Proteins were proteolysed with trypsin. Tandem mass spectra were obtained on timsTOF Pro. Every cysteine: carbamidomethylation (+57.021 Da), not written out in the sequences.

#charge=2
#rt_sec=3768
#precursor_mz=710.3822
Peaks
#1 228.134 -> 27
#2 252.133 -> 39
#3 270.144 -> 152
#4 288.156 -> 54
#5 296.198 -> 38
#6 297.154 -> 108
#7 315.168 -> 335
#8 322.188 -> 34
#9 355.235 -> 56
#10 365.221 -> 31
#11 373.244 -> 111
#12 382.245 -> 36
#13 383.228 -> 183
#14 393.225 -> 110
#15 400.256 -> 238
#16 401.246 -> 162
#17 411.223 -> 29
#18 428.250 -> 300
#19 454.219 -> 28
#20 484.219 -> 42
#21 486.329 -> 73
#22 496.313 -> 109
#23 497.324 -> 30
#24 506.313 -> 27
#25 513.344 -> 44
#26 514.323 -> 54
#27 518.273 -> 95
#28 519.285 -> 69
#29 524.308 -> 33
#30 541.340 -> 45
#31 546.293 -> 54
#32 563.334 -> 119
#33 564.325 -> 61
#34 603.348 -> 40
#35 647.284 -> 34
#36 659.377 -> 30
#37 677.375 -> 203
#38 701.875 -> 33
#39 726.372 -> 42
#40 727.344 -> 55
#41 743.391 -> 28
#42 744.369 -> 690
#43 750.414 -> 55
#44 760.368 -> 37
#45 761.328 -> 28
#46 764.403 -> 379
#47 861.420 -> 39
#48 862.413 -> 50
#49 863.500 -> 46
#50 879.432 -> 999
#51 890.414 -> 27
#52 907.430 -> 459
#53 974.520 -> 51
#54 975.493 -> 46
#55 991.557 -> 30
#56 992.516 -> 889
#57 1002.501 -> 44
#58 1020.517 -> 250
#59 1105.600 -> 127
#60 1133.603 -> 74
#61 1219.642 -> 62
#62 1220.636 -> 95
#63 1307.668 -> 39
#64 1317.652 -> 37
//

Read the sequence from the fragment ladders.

The precursor ion (m/z 710.3822, charge 2+) has a neutral mass of 1418.750 Da.

y series, read from the C-terminus, starting from water plus a proton (19.018):
y2 322.188: +303.170 = perhaps F + R (order unknown)
y3 393.225: +71.037 = A
y4 506.313: +113.088 = L/I
y5 563.334: +57.021 = G
y6 677.375: +114.041 = N
y7 764.403: +87.028 = S
y8 879.432: +115.029 = D
y9 992.516: +113.084 = L/I
y10 1105.600: +113.084 = L/I
y11 1219.642: +114.042 = N
MH+ exceeds the last y ion by 200.12, corresponding to perhaps L/I + S, or T + V (order unknown)

Here is the b series, read from the N-terminus and starting from a proton (1.007):
b 315.168: +314.161 = perhaps K + W (order unknown)
b 428.250: +113.082 = L/I
b 541.340: +113.090 = L/I
b 743.391: +202.051 = perhaps D + S (order unknown)

Together the steps give {200.12}NLLDSNGLA{303.170}, with each open stretch written as its mass. I and L are not distinguished.

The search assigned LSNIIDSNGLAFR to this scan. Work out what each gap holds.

Gap 200.12 -> LS (200.116)
Gap 303.170 -> FR (303.170)
Whole peptide: calculated 1418.752 Da, measured 1418.750.

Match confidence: 0.99
Marked peaks: 228.13 -> NI internal, 297.15 -> b3-H2O, 315.17 -> b3, 322.19 -> y2, 393.23 -> y3, 400.26 -> a4, 411.22 -> b4-NH3, 428.25 -> b4, 506.31 -> y4, 513.34 -> a5, 524.31 -> b5-NH3, 541.34 -> b5, 563.33 -> y5, 677.38 -> y6, 701.88 -> prec-NH3 2+, 726.37 -> b7-NH3, 743.39 -> b7, 764.40 -> y7, 861.42 -> y8-H2O, 862.41 -> y8-NH3, 879.43 -> y8, 974.52 -> y9-H2O, 975.49 -> y9-NH3, 992.52 -> y9, 1105.60 -> y10, 1219.64 -> y11